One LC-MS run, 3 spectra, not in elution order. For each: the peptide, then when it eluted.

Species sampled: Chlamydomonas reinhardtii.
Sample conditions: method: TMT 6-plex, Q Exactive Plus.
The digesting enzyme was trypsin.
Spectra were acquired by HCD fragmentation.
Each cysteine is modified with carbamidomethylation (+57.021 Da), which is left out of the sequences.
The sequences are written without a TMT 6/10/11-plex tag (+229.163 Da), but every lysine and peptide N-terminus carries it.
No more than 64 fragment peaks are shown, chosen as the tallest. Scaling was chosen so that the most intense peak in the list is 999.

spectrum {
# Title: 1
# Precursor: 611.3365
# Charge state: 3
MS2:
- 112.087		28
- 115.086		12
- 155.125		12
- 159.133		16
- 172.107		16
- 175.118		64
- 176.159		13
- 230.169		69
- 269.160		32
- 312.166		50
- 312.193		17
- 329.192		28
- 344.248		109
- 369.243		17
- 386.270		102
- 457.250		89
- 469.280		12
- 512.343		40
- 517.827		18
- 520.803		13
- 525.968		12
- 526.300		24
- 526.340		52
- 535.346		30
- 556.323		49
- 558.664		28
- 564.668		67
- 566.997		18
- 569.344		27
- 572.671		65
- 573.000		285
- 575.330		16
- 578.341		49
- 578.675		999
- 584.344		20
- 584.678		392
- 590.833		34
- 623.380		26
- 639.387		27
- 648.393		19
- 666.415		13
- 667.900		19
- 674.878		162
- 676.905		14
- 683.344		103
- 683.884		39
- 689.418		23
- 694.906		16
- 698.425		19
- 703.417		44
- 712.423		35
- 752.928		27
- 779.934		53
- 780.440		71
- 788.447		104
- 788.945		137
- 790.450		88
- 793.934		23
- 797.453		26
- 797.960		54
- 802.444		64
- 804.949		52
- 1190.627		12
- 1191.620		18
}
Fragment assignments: 175.12 y1; 329.19 y3; 457.25 y5; 683.34 y7; 520.80 y8++; 556.32 y9++; 386.27 b1; 575.33 b6++; 312.17 y3-NH3; 590.83 y10-H3PO4++; 674.88 y12-H3PO4++; 623.38 b4-H3PO4; 312.19 b4-H3PO4++; 526.34 b6-H3PO4++; 639.39 b8-H3PO4++; 667.90 b9-H3PO4++; 703.42 b10-H3PO4++; 578.68 prec-H3PO4+++; 112.09 Imm-R-NH3; 230.17 cleaved tag
Best hit: RPAS(+79.97)AKPEGAPGR (99%)
tR = 130.9 min

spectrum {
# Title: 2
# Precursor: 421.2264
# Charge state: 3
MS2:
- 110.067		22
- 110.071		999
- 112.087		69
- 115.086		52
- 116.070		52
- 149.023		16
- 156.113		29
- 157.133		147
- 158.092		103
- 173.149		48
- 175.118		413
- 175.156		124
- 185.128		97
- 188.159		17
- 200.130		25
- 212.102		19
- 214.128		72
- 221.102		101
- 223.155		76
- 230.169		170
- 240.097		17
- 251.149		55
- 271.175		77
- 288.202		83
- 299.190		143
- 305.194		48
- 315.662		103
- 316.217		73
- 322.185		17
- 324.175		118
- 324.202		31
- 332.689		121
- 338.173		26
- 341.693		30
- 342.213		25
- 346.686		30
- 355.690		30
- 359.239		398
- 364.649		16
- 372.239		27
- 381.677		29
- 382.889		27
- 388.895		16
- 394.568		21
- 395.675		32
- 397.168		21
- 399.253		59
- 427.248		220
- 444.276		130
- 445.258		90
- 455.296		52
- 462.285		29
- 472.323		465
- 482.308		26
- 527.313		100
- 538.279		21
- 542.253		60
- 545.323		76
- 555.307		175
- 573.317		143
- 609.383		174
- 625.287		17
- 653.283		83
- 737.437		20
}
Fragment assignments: 175.12 y1; 288.20 y2; 359.24 y3; 472.32 y4; 609.38 y5; 305.19 y5++; 737.44 y6; 397.17 b1; 653.28 b3; 395.68 b4++; 158.09 y1-NH3; 271.18 y2-NH3; 342.21 y3-NH3; 455.30 y4-NH3; 427.25 b2-H3PO4; 555.31 b3-H3PO4; 346.69 b4-H3PO4++; 625.29 a3; 157.13 int LA-CO; 185.13 int LA; 223.16 int HL-CO; 251.15 int HL; 322.19 int HLA; 110.07 Imm-H; 112.09 Imm-R-NH3; 230.17 cleaved tag
Best hit: S(+79.97)QQHLAIR (99%)
tR = 142.3 min

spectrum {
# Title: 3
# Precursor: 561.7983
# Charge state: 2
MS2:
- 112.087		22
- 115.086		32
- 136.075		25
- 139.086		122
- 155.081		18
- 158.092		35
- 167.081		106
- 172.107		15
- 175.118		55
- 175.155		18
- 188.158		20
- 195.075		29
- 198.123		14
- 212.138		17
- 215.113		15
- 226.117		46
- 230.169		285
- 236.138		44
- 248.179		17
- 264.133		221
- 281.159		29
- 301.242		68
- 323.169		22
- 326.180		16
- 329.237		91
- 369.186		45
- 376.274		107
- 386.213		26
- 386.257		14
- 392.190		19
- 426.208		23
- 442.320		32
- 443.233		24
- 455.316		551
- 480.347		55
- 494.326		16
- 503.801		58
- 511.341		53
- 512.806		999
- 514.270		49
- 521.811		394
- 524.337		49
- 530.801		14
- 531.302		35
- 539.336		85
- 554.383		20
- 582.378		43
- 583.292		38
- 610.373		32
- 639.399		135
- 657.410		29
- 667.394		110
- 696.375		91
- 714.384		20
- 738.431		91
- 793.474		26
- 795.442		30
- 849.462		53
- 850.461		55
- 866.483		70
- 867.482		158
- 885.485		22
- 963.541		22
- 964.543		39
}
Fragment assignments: 175.12 y1; 386.21 y4; 443.23 y5; 514.27 y6; 329.24 b1; 442.32 b2; 158.09 y1-NH3; 215.11 y2-NH3; 369.19 y4-NH3; 426.21 y5-NH3; 583.29 y7-H3PO4; 696.38 y8-H3PO4; 511.34 b3-H3PO4; 582.38 b4-H3PO4; 639.40 b5-H3PO4; 793.47 b7-H3PO4; 301.24 a1; 512.81 prec-H3PO4++; 226.12 int AGP; 112.09 Imm-R-NH3; 230.17 cleaved tag
Best hit: VLS(+79.97)AGPGGR (99%)
tR = 186.9 min